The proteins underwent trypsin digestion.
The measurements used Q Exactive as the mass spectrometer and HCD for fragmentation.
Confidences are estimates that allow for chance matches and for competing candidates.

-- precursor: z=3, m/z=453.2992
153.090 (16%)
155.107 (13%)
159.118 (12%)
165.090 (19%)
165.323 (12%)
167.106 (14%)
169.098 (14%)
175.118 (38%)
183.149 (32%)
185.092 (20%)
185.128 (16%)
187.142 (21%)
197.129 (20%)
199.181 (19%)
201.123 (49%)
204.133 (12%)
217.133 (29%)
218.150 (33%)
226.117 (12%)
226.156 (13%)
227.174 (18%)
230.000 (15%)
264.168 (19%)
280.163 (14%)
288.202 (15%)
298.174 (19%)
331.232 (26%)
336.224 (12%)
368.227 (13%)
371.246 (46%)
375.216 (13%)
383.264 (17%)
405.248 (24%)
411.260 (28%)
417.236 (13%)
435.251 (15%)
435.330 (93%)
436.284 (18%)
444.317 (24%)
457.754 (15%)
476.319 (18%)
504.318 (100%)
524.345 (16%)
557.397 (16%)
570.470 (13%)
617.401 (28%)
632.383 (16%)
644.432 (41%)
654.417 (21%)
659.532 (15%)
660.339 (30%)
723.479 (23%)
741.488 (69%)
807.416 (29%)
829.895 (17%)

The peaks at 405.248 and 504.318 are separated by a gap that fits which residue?
The residue mass of valine (V) is 99.068, which matches the gap of 99.070.

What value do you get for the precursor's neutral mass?
1356.876 Da = 3 × (m/z − 1.00728).

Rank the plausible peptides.
KYIVLPSLIIAK, high, 99%

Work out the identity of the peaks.
y2-NH3 (201.123), y2 (218.150), a2 (264.168), int LPS-H2O (280.163), int LPS (298.174), y3 (331.232), y7^2 (371.246), b3 (405.248), int LPSL (411.260), y4 (444.317), a4 (476.319), b4 (504.318), int PSLII (524.345), y5 (557.397), b5 (617.401), y6 (644.432), y7-H2O (723.479), y7 (741.488)

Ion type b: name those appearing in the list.
b3, b4 and b5.